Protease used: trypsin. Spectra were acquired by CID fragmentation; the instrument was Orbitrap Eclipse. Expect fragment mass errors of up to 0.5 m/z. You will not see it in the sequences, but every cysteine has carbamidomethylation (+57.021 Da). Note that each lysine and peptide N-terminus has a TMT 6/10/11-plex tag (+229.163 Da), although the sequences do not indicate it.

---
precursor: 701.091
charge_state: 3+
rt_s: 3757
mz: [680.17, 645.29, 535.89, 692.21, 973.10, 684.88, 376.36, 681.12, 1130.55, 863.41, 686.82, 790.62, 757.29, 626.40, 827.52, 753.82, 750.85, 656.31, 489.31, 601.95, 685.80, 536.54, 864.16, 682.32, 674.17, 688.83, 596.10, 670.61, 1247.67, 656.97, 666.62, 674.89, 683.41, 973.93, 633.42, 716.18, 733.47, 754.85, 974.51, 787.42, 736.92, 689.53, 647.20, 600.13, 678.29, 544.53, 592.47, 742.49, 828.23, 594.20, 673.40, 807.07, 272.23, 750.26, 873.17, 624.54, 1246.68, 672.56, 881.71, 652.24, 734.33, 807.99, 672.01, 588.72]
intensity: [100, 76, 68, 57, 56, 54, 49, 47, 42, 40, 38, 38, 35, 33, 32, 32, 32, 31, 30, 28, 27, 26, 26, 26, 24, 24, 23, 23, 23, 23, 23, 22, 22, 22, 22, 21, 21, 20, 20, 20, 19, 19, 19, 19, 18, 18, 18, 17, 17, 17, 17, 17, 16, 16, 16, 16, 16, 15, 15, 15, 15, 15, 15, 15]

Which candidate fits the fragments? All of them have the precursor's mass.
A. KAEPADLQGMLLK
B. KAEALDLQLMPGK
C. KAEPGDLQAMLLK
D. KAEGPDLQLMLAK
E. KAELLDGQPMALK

Answer: A, KAEPADLQGMLLK.

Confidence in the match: 0.99
Fragment ions: 535.89 b6^2, 684.88 b9^2, 376.36 y1, 863.41 b12^2, 790.62 y5, 750.85 b10^2, 656.31 b8^2, 489.31 y2, 733.47 y4, 787.42 b3, 592.47 b7^2, 807.07 b11^2